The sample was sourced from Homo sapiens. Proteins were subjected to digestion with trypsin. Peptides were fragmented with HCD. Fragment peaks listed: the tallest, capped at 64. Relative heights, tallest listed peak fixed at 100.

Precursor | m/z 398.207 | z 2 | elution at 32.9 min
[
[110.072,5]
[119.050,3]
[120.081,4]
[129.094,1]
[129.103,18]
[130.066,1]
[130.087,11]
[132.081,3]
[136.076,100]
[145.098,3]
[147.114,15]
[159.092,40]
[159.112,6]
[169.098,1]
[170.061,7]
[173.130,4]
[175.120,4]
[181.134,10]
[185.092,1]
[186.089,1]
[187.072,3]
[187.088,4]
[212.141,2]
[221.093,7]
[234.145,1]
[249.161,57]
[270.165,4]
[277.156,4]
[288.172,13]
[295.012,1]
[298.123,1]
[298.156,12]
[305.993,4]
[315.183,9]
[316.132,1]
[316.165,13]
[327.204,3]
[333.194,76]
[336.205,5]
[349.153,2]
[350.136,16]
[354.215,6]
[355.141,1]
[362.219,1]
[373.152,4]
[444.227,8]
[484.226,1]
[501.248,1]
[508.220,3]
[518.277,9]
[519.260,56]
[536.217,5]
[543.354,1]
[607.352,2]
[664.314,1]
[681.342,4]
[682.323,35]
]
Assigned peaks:
immonium Y: 136.076
y2: 333.194
a2: 249.161
y4: 519.260
immonium W: 159.092
y5: 682.323
y1-H2O: 129.103
int(YGQ[Deamidated]): 350.136
y1: 147.114
b3-H2O: 316.165
y1-NH3: 130.087
y2-H2O: 315.183
y3-H2O: 444.227
int(YG): 221.093
int(YGQ[Deamidated]W): 536.217
int(GQ[Deamidated]W): 373.152
b2: 277.156
int(GQ[Deamidated]): 187.072
int(Q[Deamidated]W): 316.132
y4-H2O: 501.248
Possible sequences:
1. LYGQ[Deamidated]WK - 95%
Modifications: deamidation on Q4 | Monoisotopic mass: 794.3963 Da | Explained intensity: 78% | Cleavages seen: 4 of 5 | Species: Homo sapiens | Neutral mass: 794.399 Da | Order taken from the database: G3-Q4